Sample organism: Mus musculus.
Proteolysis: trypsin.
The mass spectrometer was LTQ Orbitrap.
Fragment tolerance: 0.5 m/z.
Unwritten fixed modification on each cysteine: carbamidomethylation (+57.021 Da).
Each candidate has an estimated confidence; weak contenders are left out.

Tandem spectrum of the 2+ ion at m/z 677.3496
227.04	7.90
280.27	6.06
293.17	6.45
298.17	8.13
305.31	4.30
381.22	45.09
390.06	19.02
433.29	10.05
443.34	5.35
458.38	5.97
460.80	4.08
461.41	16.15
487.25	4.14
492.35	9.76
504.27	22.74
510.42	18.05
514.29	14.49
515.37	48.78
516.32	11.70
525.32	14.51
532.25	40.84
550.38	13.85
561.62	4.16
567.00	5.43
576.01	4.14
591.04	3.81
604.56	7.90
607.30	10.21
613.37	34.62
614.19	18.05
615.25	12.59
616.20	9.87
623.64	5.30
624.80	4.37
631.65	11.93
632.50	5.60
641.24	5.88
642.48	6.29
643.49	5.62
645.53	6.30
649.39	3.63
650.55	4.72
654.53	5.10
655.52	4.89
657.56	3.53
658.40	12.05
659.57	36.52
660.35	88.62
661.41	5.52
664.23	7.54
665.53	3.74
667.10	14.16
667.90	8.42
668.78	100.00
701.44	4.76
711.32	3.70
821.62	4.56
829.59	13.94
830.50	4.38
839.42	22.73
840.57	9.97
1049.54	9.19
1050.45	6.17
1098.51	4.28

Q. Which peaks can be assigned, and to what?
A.
305.31 y3
525.32 y5
839.42 y7
1098.51 y10
515.37 b5
701.44 b6
829.59 b7
1049.54 b9
821.62 y7-18
487.25 a5
668.78 precursor-18^2
516.32 b5 13C
830.50 b7 13C
840.57 y7 13C
1050.45 b9 13C

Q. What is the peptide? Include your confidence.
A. VRSGDWKGYTGK - confident

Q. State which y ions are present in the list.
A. y3, y5, y7 and y10.

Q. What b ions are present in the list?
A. b5, b6, b7 and b9.

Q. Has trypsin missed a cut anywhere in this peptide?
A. The peptide has 2, after R2 and K7.

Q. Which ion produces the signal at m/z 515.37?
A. The signal at m/z 515.37 corresponds to b5, namely the first 5 residues (VRSGD), charge 1+.